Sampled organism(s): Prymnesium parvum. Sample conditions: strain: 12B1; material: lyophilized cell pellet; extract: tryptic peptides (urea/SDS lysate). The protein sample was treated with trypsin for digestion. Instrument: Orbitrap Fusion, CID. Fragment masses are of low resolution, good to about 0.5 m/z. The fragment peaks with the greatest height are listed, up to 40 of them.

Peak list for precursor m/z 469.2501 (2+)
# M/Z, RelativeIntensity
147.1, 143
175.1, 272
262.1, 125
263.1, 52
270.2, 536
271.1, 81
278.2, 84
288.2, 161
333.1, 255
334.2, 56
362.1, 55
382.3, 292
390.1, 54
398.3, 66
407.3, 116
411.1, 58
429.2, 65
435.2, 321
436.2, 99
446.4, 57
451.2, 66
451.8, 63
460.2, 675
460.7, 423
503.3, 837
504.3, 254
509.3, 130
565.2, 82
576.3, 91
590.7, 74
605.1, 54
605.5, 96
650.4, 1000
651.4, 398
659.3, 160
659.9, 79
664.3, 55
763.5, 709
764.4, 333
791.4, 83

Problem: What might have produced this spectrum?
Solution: SSLFGIADK 0.99

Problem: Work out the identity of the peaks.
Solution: y1 (147.1) | b2 (175.1) | y2 (262.1) | b3-H2O (270.2) | b3 (288.2) | y3 (333.1) | y7 2+ (382.3) | a4 (407.3) | y4-NH3 (429.2) | b4 (435.2) | b4 13C (436.2) | precursor-H2O 2+ (460.2) | y5 (503.3) | y5 13C (504.3) | b6 (605.5) | y6 (650.4) | y6 13C (651.4) | y7 (763.5) | y7 13C (764.4) | b8 (791.4)

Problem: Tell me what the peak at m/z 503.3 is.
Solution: m/z 503.3 corresponds to y5, i.e. the last 5 residues (GIADK), charge 1+.

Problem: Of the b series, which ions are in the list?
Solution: b2, b3, b4, b6 and b8.